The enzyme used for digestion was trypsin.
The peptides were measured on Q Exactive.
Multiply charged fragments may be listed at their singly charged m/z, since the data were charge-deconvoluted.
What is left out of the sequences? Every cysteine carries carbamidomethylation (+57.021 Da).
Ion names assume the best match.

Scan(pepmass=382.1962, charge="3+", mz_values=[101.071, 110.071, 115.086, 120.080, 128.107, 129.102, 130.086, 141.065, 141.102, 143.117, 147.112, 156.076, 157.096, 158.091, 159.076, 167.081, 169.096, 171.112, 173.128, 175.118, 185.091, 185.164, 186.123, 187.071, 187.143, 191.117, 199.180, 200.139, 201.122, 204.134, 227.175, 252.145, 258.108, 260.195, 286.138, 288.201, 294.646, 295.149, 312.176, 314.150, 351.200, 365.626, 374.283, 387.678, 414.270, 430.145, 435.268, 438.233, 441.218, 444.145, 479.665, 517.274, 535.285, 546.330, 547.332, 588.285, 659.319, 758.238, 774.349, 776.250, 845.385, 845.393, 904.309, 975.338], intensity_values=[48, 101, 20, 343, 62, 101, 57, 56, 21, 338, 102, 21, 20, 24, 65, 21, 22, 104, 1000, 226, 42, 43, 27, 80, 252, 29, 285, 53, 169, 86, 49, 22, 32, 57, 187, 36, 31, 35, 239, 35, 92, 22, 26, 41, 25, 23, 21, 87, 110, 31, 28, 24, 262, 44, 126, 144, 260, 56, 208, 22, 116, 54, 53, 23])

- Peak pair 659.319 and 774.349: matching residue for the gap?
  It works out to 115.030, which fits aspartate (D) (residue mass 115.027).

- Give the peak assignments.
  110.071 (immonium H); 120.080 (immonium F); 143.117 (internal VA-CO); 158.091 (y1-NH3); 159.076 (internal AD-CO); 171.112 (internal VA); 173.128 (a2); 175.118 (y1); 187.071 (internal AD); 201.122 (b2); 258.108 (internal ADA); 286.138 (internal VAD); 294.646 (y4 2+); 295.149 (y2-NH3); 312.176 (y2); 387.678 (y6 2+); 441.218 (y3); 588.285 (y4); 659.319 (y5); 774.349 (y6); 845.393 (y7)

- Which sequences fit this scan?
  SLVADAFEHR - 0.99